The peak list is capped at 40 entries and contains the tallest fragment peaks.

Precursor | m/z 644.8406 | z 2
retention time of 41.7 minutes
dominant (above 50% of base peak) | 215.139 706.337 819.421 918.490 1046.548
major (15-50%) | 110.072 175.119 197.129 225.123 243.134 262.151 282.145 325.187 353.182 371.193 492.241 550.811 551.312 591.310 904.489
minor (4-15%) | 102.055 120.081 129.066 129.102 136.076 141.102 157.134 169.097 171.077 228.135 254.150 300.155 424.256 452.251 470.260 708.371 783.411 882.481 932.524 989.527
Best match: EIGAVLDVTESR - 0.99
Elemental formula: C54H93N15O21 | Mass error: -0.3 ppm | Protein match: RNA polymerase sigma factor FliA (fliA, Q0K4L7) | Protein positions: 207-218 | Species: Cupriavidus necator | Precursor neutral mass: 1287.667 Da | Residues the ladder does not order: E1-I2, T9-E10
Annotation: a1 at 102.055, int GA at 129.066, y1 at 175.119, a2 at 215.139, b2-18 at 225.123, int GAV at 228.135, b2 at 243.134, y2 at 262.151, b3-18 at 282.145, b3 at 300.155, b4-18 at 353.182, b4 at 371.193, b5-18 at 452.251, b5 at 470.260, y4 at 492.241, y5 at 591.310, y6 at 706.337, y7 at 819.421, y8 at 918.490, y9 at 989.527, y10 at 1046.548

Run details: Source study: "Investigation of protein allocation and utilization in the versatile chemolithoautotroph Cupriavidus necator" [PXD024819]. Sample origin: Cupriavidus necator H16. Recorded for this sample: strain: H16 (DSM 428); genome: GCA_000009285.2; material: whole cells; setting: chemostat steady state; medium: minimal medium, ammonium limitation (fructose carbon source); dilution rate: 0.25 per hour. The digest was prepared with trypsin. Precursors were fragmented using HCD; instrument: Q Exactive HF.